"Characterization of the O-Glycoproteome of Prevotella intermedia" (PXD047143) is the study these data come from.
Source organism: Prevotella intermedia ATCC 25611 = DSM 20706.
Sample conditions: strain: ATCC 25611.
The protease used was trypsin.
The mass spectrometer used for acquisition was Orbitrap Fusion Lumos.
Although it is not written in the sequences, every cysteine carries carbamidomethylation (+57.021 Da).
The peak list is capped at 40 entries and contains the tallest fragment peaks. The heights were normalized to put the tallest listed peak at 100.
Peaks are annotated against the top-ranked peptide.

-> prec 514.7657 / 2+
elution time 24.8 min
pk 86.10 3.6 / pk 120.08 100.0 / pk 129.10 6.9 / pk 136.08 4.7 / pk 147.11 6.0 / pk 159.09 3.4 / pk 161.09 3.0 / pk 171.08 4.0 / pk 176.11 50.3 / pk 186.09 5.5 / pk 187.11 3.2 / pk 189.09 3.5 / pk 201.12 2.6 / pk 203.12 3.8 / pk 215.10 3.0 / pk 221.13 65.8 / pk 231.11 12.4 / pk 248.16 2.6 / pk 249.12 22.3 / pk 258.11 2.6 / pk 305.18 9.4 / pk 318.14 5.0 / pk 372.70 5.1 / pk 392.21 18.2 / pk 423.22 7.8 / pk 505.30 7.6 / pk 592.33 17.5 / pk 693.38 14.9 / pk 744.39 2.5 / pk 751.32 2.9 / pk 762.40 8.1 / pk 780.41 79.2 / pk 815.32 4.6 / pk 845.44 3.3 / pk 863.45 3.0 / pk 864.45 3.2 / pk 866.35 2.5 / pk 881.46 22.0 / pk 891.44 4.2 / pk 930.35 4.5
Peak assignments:
* 86.10 = imm. L/I
* 120.08 = imm. F
* 129.10 = y1-H2O
* 147.11 = y1
* 161.09 = int TS-CO
* 171.08 = int TS-H2O
* 189.09 = int TS
* 201.12 = int SL
* 221.13 = a2
* 231.11 = b2-H2O
* 248.16 = y2
* 249.12 = b2
* 305.18 = y3
* 318.14 = b3-H2O
* 392.21 = y4
* 505.30 = y5
* 592.33 = y6
* 693.38 = y7
* 762.40 = y8-H2O
* 780.41 = y8
* 863.45 = y9-H2O
* 864.45 = y9-H2O isotope
* 881.46 = y9
Best candidate: FTSTSLSGTK (confident, 99%)
Chemical formula: C44H73N11O17 | Calculated mass: 1027.5186 Da | Precursor mass error: -1.7 ppm | Bonds covered: 9 of 9 | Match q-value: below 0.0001 | Neutral mass: 1027.517 Da